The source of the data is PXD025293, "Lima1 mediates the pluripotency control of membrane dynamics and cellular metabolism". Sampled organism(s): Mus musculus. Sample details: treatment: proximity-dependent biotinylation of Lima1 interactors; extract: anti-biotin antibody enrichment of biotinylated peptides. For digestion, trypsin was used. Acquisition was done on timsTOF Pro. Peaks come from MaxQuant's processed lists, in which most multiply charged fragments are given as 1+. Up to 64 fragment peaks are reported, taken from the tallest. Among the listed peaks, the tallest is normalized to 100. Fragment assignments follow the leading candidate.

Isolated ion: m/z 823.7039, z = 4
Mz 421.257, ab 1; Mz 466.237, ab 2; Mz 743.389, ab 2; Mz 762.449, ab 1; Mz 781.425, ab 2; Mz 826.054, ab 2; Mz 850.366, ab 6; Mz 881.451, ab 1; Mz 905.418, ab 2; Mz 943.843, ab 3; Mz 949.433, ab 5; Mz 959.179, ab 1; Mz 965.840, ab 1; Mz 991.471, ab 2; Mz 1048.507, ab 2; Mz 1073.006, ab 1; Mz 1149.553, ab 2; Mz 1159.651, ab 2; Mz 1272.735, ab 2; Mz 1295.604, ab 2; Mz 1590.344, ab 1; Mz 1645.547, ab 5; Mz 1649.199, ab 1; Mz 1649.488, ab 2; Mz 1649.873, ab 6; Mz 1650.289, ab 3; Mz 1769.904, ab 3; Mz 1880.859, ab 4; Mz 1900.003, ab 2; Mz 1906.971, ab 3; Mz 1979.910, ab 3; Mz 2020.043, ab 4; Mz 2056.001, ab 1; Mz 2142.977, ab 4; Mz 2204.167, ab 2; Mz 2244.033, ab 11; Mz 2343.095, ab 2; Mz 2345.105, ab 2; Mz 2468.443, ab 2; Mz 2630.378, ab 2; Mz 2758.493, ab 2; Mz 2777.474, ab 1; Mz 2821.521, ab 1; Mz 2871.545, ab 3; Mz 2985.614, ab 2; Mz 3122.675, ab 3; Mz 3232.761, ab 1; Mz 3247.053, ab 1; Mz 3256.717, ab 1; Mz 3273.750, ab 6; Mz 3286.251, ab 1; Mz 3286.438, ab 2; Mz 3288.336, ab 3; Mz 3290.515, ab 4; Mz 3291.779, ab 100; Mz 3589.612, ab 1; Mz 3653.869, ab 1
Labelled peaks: 421.257 -> b4, 743.389 -> y11 2+, 1159.651 -> b11, 1272.735 -> b12, 1769.904 -> y14, 1906.971 -> y15, 2020.043 -> y16, 2204.167 -> y18, 2871.545 -> y24, 3291.779 -> precursor
ID: LGHLNKPSIQALIHGLNRHYYSITINYR
Certainty: 0.90
Not ruled out: none found
Chemical formula: C150H235N45O39 | Mass error: +2.3 ppm | Intensity explained: 51% | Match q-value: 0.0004 | Neutral mass: 3290.786 Da | Cleavage: one end was not made by the enzyme